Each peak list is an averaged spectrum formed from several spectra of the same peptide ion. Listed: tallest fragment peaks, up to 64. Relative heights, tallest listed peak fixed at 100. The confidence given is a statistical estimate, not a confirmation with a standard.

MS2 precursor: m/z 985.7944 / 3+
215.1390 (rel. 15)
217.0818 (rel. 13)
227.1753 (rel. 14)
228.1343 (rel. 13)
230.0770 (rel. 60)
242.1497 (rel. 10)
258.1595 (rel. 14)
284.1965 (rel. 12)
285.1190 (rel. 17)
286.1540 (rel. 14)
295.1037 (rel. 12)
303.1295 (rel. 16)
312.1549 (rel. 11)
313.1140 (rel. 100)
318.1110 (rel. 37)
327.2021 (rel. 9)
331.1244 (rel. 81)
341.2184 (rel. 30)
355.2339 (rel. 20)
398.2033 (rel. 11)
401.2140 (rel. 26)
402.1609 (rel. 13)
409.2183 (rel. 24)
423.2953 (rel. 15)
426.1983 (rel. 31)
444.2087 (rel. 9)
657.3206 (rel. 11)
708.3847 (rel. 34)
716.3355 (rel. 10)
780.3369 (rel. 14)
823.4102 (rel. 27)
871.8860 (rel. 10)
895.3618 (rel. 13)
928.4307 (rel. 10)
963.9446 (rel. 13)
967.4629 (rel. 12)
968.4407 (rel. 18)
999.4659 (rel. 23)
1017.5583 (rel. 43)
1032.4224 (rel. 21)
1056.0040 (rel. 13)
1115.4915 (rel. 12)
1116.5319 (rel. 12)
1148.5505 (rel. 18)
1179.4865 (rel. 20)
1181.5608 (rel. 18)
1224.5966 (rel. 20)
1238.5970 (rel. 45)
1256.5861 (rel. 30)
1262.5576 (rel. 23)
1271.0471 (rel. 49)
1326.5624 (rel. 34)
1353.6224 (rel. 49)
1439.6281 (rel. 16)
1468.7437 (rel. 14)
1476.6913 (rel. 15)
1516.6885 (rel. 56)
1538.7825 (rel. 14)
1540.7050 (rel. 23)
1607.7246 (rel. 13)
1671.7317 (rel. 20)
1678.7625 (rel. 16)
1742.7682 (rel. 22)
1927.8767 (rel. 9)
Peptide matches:
1. DNTISEGQIAALAMTIFFHDMTM[+15.9949]PER, probability 0.60
2. DNTISEGQIAALAMTIFFHDM[+15.9949]TMPER, probability 0.40
Source protein: Thymidine phosphorylase (deoA, P07650) | Location: 31-56
Peak identities for the first candidate:
401.2140	y3
780.3369	y6
895.3618	y7
1032.4224	y8
1179.4865	y9
1326.5624	y10
1671.7317	y13
1742.7682	y14
871.8860	y14++
928.4307	y15++
963.9446	y16++
999.4659	y17++
1056.0040	y18++
1148.5505	y20++
1256.5861	y22++
230.0770	b2
331.1244	b3
444.2087	b4
286.1540	y2-H2O
716.3355	y6-CH4SO
1115.4915	y9-CH4SO
1262.5576	y10-CH4SO
1476.6913	y12-CH4SO
1607.7246	y13-CH4SO
1678.7625	y14-CH4SO
967.4629	y17-CH4SO++
1224.5966	y22-CH4SO++
313.1140	b3-H2O
426.1983	b4-H2O
303.1295	a3
215.1390	int TI
217.0818	int SE
242.1497	int QI
327.2021	int AALA
402.1609	int SEGQ

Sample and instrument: The sample was sourced from Escherichia coli. These are HCD spectra.